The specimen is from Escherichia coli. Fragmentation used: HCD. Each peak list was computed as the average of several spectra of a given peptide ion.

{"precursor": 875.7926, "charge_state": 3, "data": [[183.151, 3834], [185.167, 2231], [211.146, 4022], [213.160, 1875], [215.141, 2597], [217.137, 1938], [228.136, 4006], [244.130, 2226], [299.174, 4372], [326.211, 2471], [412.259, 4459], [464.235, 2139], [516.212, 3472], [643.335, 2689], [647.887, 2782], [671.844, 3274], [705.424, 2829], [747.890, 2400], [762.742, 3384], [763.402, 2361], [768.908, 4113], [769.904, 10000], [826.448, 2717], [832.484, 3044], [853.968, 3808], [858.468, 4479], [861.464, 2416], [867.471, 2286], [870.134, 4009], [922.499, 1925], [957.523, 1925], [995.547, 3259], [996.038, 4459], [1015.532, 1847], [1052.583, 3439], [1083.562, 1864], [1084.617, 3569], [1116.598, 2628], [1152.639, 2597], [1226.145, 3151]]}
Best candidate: PIETRDWLQAIESVIREEGVER - low, 60%; alternatively none of these - low, 40%
Fragment matches: a(2) (183.151); b(2) (211.146); b(5) 2+ (299.174); y(11)-NH3 2+ (643.335); y(19) 3+ (762.742); b(15)-H2O 2+ (867.471); prec-NH3 3+ (870.134); y(16) 2+ (957.523); b(18) 2+ (1083.562); b(20)-H2O 2+ (1152.639); b(21) 2+ (1226.145)